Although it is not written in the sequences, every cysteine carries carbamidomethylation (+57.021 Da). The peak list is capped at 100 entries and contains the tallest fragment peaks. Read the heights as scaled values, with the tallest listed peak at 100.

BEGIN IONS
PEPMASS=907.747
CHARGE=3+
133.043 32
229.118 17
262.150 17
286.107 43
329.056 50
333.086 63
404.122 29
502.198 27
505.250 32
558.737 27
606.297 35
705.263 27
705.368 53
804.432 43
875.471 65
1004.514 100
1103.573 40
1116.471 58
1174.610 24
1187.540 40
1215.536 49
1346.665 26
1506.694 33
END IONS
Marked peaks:
262.150  y2 +SR
505.250  y4 +WG
606.297  y5 +T
705.368  y6 +V
804.432  y7 +V
875.471  y8 +A
1004.514  y9 +E
1103.573  y10 +V
1174.610  y11 +A
1346.665  y13 +GD
1506.694  y14 +C
705.263  b6
502.198  b10^2
1116.471  b11 +L
558.737  b11^2
1215.536  b12 +V
1187.540  a12
229.118  internal VE
333.086  internal CGD
404.122  internal CGDA
133.043  immonium C(cam)
Possible sequences:
  DTCRGDSGGPLVCGDAVEAVVTWGSR, probability 99%
PTMs: only the fixed ones
Calculated mass: 2720.2283 Da
Explained intensity: 90%
Neutral mass: 2720.219 Da
Residues whose order the peaks leave open: D1-D6, S7-P10, G14-D15, W23-G24, S25-R26

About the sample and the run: In terms of species, the sample is from Rattus norvegicus. Sample conditions: method: nanoLC-MS/MS, data-dependent acquisition, label-free. The proteins underwent trypsin digestion.